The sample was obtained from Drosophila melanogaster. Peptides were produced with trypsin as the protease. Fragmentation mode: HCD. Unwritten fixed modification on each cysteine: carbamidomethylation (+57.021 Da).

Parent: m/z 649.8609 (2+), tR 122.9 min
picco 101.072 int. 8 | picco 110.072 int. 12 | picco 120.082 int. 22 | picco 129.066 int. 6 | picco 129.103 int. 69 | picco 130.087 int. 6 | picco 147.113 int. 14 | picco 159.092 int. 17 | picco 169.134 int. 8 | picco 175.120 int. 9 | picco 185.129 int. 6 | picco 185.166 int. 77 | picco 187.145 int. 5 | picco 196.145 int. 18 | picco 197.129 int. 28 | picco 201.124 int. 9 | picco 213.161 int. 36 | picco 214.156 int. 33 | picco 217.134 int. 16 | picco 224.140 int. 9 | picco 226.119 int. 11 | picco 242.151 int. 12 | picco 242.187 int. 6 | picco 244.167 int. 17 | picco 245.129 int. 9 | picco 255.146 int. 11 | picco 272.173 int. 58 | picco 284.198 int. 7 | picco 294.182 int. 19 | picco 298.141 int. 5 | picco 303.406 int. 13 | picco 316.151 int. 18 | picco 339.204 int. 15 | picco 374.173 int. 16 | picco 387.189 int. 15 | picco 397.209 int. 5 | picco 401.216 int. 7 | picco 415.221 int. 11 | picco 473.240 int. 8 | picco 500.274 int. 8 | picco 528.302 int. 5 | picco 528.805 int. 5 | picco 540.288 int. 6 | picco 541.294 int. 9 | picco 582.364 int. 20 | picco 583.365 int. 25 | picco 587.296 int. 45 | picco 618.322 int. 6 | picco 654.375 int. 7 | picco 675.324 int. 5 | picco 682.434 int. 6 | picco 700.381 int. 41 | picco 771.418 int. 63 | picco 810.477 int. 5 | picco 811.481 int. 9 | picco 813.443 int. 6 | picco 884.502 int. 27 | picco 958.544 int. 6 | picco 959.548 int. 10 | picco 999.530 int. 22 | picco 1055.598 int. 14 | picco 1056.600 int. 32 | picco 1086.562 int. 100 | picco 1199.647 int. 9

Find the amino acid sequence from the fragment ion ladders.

The neutral mass is 1297.707 Da for the 2+ precursor at m/z 649.8609.

The y series is read from the C-terminus and starts from water plus a proton (19.018):
y1 175.120: +156.102 = R
y2 272.173: +97.053 = P
y3 401.216: +129.043 = E
y4 587.296: +186.080 = W
y5 700.381: +113.085 = L/I
y6 771.418: +71.037 = A
y7 884.502: +113.084 = L/I
y8 999.530: +115.028 = D
y9 1086.562: +87.032 = S
y10 1199.647: +113.085 = L/I
Step from the last y ion to MH+: 99.07 = V

b fragments, read from the N-terminus, starting with one proton (1.007):
b2 213.161: +212.154 = a gap (could be L/I + V, in either order)
b4 415.221: +202.060 = a gap (could be A + M, or D + S, in either order)
b5 528.302: +113.081 = L/I

matched_peptide = VLSDLAIWEPR; calculated_mass = 1297.703 Da. The masses do not tell L from I, so that choice is not read from the ladders.

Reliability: confident
Annotated peaks: 159.092 immonium W | 175.120 y1 | 185.129 internal-LA | 185.166 a2 | 201.124 internal-LS | 213.161 b2 | 255.146 y2-NH3 | 272.173 y2 | 298.141 internal-LSD-H2O | 316.151 internal-LSD | 387.189 internal-SDLA | 397.209 b4-H2O | 401.216 y3 | 415.221 b4 | 500.274 y8++ | 528.302 b5 | 587.296 y4 | 700.381 y5 | 771.418 y6 | 884.502 y7 | 999.530 y8 | 1086.562 y9 | 1199.647 y10